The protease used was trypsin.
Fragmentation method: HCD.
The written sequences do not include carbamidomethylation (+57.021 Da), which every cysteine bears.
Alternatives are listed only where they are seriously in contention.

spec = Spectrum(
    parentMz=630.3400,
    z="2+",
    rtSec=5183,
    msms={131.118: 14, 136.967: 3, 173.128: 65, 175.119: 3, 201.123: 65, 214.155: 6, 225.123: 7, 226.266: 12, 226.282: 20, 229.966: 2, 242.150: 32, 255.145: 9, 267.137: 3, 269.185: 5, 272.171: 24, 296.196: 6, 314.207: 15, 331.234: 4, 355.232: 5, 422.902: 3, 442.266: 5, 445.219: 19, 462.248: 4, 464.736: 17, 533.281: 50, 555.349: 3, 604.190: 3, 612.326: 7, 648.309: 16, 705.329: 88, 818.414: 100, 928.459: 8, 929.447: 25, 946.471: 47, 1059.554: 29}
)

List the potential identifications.
SLLQLGDAW(kyn)PR
Reliability: fairly high

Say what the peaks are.
175.12 = y1 | 272.17 = y2 | 462.25 = y3 | 533.28 = y4 | 648.31 = y5 | 705.33 = y6 | 818.41 = y7 | 946.47 = y8 | 1059.55 = y9 | 201.12 = b2 | 314.21 = b3 | 442.27 = b4 | 555.35 = b5 | 255.15 = y2-NH3 | 445.22 = y3-NH3 | 928.46 = y8-H2O | 929.45 = y8-NH3 | 464.74 = y8-H2O++ | 296.20 = b3-H2O | 173.13 = a2 | 214.16 = internal LQ-CO | 242.15 = internal LQ | 355.23 = internal LLQ